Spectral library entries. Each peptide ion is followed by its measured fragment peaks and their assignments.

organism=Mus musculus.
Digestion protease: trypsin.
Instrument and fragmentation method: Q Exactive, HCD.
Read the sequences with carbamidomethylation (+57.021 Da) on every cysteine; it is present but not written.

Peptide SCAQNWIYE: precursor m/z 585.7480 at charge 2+
84.04[112] [imm(E-18)]
84.08[112]
86.10[999] [imm(L/I)]
91.78[67]
102.06[97] [imm(E)]
105.07[54]
110.07[73]
120.08[176]
129.10[112]
130.05[82] [y1-18]
130.06[71]
130.09[69]
136.08[843] [imm(Y)]
147.11[130]
148.06[328] [y1]
158.09[50]
159.09[168] [imm(W)]
173.13[589]
177.10[58]
185.16[70]
199.18[311]
201.12[589]
227.17[378]
229.12[170]
244.17[299]
248.07[101] [b2]
299.17[55]
300.19[80]
307.68[61]
311.12[516] [y2]
429.23[51]
614.35[309]
630.35[86]
727.43[147]
730.26[64] [b6-17]
743.43[166]
747.29[88] [b6]
755.36[50]
872.47[159]
971.54[92]
Chance of being right: 0.99

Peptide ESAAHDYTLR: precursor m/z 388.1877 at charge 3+
84.04[375] [imm(E-18)]
84.08[217]
86.10[999] [imm(L/I)]
102.06[125] [a1]
110.07[461] [imm(H)]
113.07[92]
120.08[173]
126.05[196]
127.09[125]
129.10[293]
130.09[201]
131.08[113]
136.08[209] [imm(Y)]
147.11[429]
155.08[162]
169.06[87]
171.08[195]
175.12[267] [y1]
177.10[112]
199.07[98] [b2-18]
209.10[112] [int AH]
215.14[102] [int TL]
244.17[89]
246.15[81]
248.16[368]
260.20[81]
288.20[119] [y2]
355.07[119]
361.24[230]
369.18[121]
379.69[84]
397.17[75]
402.70[342] [y6^2+]
438.22[138] [y7^2+]
455.27[78]
473.74[147] [y8^2+]
503.79[157]
552.31[101] [y4]
577.30[84]
667.34[217] [y5]
Chance of being right: 0.99

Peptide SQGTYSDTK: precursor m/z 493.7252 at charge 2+
70.07[172]
84.04[78] [imm(Q-17)]
84.08[351] [imm(K-17)]
86.10[122]
91.78[182]
101.07[106] [imm(Q)]
104.05[128]
105.07[999]
110.07[81]
122.13[54]
129.10[340] [y1-18]
130.09[98] [y1-17]
136.08[241] [imm(Y)]
147.11[231] [y1]
157.13[118]
175.12[153]
181.06[378]
185.13[49]
193.23[49]
198.06[159]
198.09[114] [b2-18]
199.07[170] [b2-17]
204.08[91]
216.10[627] [b2]
218.15[54]
230.15[61] [y2-18]
248.16[452] [y2]
249.16[50]
262.15[49]
279.08[100]
343.97[50]
363.19[82] [y3]
365.78[61]
432.70[58]
450.22[177] [y4]
460.72[64]
462.76[64]
613.28[135] [y5]
753.33[112] [y7-18]
771.35[465] [y7]
Chance of being right: 0.99